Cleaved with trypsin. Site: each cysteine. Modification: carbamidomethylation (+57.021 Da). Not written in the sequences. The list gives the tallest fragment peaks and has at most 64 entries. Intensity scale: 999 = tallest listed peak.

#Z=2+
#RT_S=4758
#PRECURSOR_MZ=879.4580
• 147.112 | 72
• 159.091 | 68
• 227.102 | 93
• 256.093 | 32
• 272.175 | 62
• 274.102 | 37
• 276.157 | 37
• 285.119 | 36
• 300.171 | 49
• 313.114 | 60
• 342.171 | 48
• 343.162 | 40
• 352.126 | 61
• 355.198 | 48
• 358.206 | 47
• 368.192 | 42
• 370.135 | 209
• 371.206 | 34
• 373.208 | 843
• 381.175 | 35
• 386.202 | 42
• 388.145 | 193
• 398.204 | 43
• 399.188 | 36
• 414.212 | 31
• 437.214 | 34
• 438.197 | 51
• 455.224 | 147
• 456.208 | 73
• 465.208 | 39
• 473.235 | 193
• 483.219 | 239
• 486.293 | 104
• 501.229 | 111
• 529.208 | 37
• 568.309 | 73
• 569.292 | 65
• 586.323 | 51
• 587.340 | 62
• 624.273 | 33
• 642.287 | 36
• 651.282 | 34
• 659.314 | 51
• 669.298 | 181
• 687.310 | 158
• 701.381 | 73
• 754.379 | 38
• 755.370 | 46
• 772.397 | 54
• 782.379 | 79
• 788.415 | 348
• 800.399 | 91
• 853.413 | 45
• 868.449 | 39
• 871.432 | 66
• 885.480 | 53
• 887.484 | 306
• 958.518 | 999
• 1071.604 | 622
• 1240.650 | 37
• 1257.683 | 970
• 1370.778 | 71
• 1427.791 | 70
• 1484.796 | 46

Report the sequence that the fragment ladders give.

Precursor: m/z 879.4580; charge: 2+; neutral mass: 1756.901 Da.

y-ion series, C-terminus onward, starting at 19.018 (water plus a proton):
y1 147.112: +128.094 = K
y2 276.157: +129.045 = E
y3 373.208: +97.051 = P
y4 486.293: +113.085 = L/I
y5 587.340: +101.047 = T
y6 701.381: +114.041 = N
y7 788.415: +87.034 = S
y8 887.484: +99.069 = V
y9 958.518: +71.034 = A
y10 1071.604: +113.086 = L/I
y11 1257.683: +186.079 = W
y12 1370.778: +113.095 = L/I
y13 1427.791: +57.013 = G
y14 1484.796: +57.005 = G
The gap from the last y ion to the whole peptide (MH+) is 273.11, which corresponds to a gap (could be C(+57.02) + L/I, or S + W, in either order)

Starting from a proton (1.007), the b series reads from the N-terminus:
b 274.102: +273.095 = a gap (could be C(+57.02) + L/I, or S + W, in either order)
b 388.145: +114.043 = a mass that would fit N, or G + G
b 501.229: +113.084 = L/I
b 687.310: +186.081 = W
b 800.399: +113.089 = L/I
b 871.432: +71.033 = A

These singly charged ions give only part of the sequence: [gap 273.095]GGLWLAVSNTLPEK. L stands for leucine or isoleucine, which have the same mass.

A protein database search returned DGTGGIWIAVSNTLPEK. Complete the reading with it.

273.095: DGT, 273.096 by calculation
The peptide's calculated mass is 1756.900 Da.

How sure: 99%
Matched peaks: y1 147.112; immonium W 159.091; PE internal 227.102; b3-H2O 256.093; IW-CO internal 272.175; b3 274.102; y2 276.157; IW internal 300.171; b4-H2O 313.114; y3-H2O 355.198; b5-H2O 370.135; WIA internal 371.206; y3 373.208; b5 388.145; GGIW internal 414.212; a6 473.235; b6-H2O 483.219; y4 486.293; b6 501.229; y5 587.340; a7 659.314; b7-H2O 669.298; b7 687.310; y6 701.381; a8 772.397; b8-H2O 782.379; y7 788.415; b8 800.399; b9-H2O 853.413; b9 871.432; y8 887.484; y9 958.518; y10 1071.604; y11-NH3 1240.650; y11 1257.683; y12 1370.778; y13 1427.791; y14 1484.796